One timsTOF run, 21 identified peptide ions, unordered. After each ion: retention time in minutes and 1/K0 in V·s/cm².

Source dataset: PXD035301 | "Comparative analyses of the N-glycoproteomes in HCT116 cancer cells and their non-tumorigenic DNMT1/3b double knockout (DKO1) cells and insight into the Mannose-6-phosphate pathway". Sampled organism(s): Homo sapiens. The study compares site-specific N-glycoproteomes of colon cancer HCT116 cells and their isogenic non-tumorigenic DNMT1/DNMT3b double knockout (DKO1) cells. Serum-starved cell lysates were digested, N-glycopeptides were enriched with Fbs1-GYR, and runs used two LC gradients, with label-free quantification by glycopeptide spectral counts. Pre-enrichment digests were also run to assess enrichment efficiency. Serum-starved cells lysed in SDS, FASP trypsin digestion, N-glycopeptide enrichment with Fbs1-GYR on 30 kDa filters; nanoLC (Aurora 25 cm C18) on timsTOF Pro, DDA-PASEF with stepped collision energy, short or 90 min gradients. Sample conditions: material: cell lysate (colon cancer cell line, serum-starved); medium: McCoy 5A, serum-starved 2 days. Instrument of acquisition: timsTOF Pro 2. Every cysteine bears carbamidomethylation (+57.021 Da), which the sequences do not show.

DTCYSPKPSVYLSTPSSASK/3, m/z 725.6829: 24.7 min, 1/K0 0.915
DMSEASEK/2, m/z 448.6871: 1.7 min, 1/K0 0.791
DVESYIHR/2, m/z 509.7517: 16.9 min, 1/K0 0.851
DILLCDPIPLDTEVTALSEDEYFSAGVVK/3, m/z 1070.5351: 52.0 min, 1/K0 1.216
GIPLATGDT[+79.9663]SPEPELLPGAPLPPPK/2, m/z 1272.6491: 48.0 min, 1/K0 1.320
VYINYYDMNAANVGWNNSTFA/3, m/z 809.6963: 48.4 min, 1/K0 0.955
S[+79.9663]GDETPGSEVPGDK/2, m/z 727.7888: 15.8 min, 1/K0 1.001
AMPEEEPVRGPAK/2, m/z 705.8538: 12.8 min, 1/K0 0.991
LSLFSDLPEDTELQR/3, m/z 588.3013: 42.6 min, 1/K0 0.866
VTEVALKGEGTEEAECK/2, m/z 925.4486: 15.1 min, 1/K0 1.145
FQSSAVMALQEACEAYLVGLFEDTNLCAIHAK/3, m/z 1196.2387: 52.0 min, 1/K0 1.344
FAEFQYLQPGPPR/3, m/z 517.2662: 34.7 min, 1/K0 0.852
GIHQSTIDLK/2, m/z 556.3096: 13.0 min, 1/K0 0.913
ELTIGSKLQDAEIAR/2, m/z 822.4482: 26.7 min, 1/K0 1.132
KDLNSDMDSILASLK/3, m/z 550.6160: 40.8 min, 1/K0 0.825
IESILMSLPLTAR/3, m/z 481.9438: 46.2 min, 1/K0 0.831
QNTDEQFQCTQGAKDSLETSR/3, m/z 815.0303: 19.4 min, 1/K0 0.961
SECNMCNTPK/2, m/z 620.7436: 7.3 min, 1/K0 0.940
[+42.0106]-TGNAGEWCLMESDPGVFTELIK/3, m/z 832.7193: 51.7 min, 1/K0 1.050
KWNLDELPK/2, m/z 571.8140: 25.0 min, 1/K0 0.957
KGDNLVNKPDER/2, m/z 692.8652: 23.0 min, 1/K0 1.002